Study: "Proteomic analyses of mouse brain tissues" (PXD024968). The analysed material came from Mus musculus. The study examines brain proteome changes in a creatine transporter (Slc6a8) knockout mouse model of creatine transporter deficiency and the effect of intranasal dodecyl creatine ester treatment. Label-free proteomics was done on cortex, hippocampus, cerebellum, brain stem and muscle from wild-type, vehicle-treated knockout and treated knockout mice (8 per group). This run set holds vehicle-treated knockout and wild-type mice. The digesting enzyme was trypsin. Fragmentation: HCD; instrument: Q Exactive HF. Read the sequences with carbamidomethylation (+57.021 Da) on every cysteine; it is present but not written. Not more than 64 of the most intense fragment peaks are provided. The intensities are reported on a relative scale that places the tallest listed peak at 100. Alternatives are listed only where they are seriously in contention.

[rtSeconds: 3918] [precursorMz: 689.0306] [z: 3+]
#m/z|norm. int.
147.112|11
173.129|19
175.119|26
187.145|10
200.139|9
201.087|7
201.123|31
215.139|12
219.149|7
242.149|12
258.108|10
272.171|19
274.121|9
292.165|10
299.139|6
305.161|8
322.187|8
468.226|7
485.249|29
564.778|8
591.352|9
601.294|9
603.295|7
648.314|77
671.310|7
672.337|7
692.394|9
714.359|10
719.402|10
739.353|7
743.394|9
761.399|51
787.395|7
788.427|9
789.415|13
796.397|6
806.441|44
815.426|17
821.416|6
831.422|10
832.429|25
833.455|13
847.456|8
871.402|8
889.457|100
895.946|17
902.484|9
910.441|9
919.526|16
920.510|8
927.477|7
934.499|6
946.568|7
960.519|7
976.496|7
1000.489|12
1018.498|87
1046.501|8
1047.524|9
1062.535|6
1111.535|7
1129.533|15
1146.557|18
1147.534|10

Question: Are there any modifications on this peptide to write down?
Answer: No, nothing to report.

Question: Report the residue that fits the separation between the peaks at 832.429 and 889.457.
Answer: The spacing comes out at 57.028. That corresponds to glycine (G), residue mass 57.021.

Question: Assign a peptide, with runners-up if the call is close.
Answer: LSYKVTNLQEGAIYYFR
Probability correct: 99%

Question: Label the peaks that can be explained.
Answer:
a2	173.129
y1	175.119
b2	201.123
internal-LQ	242.149
internal-QE	258.108
internal-YK	292.165
y2-NH3	305.161
y2	322.187
y3-NH3	468.226
y3	485.249
y9-H2O^2	564.778
b5	591.352
y4	648.314
b6	692.394
y5	761.399
y13^2	787.395
b7-H2O	788.427
b7-NH3	789.415
b7	806.441
y6	832.429
y7	889.457
b8	919.526
y16^2	976.496
y8-H2O	1000.489
y8	1018.498
y9-NH3	1129.533
y9	1146.557

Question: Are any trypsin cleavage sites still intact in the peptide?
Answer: 1, on the C-terminal side of K4.